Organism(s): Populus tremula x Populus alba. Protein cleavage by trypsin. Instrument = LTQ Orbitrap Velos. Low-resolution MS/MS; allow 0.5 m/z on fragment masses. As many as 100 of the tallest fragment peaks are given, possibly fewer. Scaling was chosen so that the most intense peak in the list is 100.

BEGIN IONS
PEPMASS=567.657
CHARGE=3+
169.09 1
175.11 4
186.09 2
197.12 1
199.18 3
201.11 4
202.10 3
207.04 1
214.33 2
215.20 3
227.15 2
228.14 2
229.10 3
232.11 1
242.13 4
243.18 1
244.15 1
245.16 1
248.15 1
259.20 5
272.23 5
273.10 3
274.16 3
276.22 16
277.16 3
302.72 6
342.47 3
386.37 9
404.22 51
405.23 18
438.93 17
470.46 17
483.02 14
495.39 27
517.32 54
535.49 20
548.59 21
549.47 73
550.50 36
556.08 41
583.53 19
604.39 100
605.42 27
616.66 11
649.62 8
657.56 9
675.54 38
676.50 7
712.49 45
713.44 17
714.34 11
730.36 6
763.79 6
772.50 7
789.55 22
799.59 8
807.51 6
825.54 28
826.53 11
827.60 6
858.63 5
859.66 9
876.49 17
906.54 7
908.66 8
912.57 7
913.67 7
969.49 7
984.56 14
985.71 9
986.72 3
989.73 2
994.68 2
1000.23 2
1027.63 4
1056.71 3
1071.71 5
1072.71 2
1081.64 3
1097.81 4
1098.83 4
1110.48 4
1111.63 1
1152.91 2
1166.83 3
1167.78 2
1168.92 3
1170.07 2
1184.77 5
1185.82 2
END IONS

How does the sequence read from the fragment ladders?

Precursor at m/z 567.657 and 3+, hence neutral mass 1699.949 Da.

Start at 19.018 (water plus a proton) and follow the y series from the C-terminus:
y1 175.11: +156.09 = R
y2 276.22: +101.11 = T
y3 404.22: +128.00 = K/Q
y4 517.32: +113.10 = L/I
y5 604.39: +87.07 = S
y6 675.54: +71.15 = A
y7 789.55: +114.01 = N
y8 876.49: +86.94 = S
Remaining mass between the last y ion and MH+: 824.47 = a stretch that the mass alone does not identify

From the N-terminus, the b series, with one proton (1.007) as its origin:
b? 470.46: +469.45 = a stretch that the mass alone does not identify
b? 583.53: +113.07 = L/I
b? 712.49: +128.96 = E
b? 825.54: +113.05 = L/I
b? 912.57: +87.03 = S
b? 1097.81: +185.24 = perhaps A + N, or G + K/Q (order unknown)
b? 1184.77: +86.96 = S

Reading, N- to C-terminus: (469.45 Da)LELSNASL(K/Q)TR (unresolved stretches are given as masses). Any L could be I.

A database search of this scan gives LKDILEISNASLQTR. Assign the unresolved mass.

- LKDI: calculated 469.290, observed 469.45
Peptide mass: 1699.947 Da (calculated).

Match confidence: high
Ions assigned: y1 +R (175.11), y2 +T (276.22), y3 +Q (404.22), y4 +L (517.32), y5 +S (604.39), y5(2+) (302.72), y6 +A (675.54), y7 +N (789.55), y8 +S (876.49), y8(2+) (438.93), y9(2+) +I (495.39), y11(2+) +LE (616.66), y13(2+) +DI (730.36), b4 (470.46), b5 +L (583.53), b6 +E (712.49), b7 +I (825.54), b8 +S (912.57), b10 +NA (1097.81), b10(2+) (549.47), b11 +S (1184.77), b12(2+) +L (649.62), b7-H2O (807.51), a2 (214.33), y7-H2O(2+) or y3-H2O (386.37), y3 isotope (405.23), y5 isotope (605.42), y6 isotope (676.50), b7 isotope (826.53), b11 isotope (1185.82)